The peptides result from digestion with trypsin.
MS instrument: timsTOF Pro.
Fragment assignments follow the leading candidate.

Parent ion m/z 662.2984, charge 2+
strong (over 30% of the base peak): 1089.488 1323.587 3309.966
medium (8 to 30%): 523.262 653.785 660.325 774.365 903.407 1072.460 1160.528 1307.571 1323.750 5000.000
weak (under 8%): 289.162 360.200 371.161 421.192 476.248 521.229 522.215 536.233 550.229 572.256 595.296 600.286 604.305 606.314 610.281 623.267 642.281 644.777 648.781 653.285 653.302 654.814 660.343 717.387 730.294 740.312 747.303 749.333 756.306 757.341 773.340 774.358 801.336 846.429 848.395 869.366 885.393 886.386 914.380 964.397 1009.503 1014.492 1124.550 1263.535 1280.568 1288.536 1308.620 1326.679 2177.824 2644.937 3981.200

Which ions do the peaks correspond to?
289.162 -> y3, 360.200 -> y4, 523.262 -> y5, 660.325 -> y6, 774.365 -> y7, 903.407 -> y8, 1089.488 -> y9, 1160.528 -> y10, 421.192 -> b3, 550.229 -> b4, 801.336 -> b6, 964.397 -> b7, 757.341 -> y7-NH3, 885.393 -> y8-H2O, 886.386 -> y8-NH3, 1072.460 -> y9-NH3, 572.256 -> y10-NH3++, 773.340 -> a6, 653.785 -> precursor-NH3++, 1323.587 -> precursor

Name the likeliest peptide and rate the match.
YAWENHYAGGR (99%)

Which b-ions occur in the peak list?
b3, b4, b6 and b7.